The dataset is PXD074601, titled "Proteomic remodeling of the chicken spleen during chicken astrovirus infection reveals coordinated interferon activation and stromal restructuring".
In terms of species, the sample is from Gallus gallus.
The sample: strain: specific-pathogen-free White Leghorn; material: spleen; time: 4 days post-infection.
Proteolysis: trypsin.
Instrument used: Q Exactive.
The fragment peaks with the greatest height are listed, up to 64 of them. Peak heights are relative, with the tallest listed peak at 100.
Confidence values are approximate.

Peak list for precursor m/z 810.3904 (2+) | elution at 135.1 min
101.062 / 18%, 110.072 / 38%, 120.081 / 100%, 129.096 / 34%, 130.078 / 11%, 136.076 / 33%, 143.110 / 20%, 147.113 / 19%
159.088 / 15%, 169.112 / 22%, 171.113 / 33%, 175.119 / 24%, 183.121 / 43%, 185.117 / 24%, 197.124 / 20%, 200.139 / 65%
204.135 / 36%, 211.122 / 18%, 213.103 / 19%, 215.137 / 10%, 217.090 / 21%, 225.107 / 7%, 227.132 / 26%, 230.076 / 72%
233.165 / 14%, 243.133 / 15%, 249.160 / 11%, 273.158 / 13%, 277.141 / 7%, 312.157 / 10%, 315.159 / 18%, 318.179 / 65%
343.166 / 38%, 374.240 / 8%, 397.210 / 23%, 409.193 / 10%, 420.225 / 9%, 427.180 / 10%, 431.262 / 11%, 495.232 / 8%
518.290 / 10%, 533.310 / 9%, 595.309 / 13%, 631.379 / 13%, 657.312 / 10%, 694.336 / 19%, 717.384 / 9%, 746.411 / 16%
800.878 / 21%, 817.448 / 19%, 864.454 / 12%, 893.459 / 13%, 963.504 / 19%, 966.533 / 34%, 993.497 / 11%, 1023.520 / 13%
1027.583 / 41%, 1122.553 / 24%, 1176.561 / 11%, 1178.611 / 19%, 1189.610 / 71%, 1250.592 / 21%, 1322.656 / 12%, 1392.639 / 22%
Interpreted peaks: 147.113 is y1+, 200.139 is a2+, 204.135 is y2+, 312.157 is b3-NH3+, 427.180 is b4-NH3+, 431.262 is y4+, 518.290 is y5+, 631.379 is y6+, 746.411 is y7+, 817.448 is y8+, 1027.583 is y10+, 1176.561 is y11+, 1392.639 is y13+
Best hit: QVTDC(+45.99)PLADLSNIGK, probability 0.99
Molecular formula: C67H114N18O24S2 | Theoretical neutral mass: 1618.7695 Da | Error: -2.0 ppm | Explained intensity: 20% | Bonds covered: 10 of 14 | Precursor neutral mass: 1618.766 Da
Looks chimeric with: AVFIPETTEVLSWK [z=2] - 171.113 is b2+, 318.179 is b3+, 420.225 is y3+, 533.310 is y4+, 1189.610 is y10+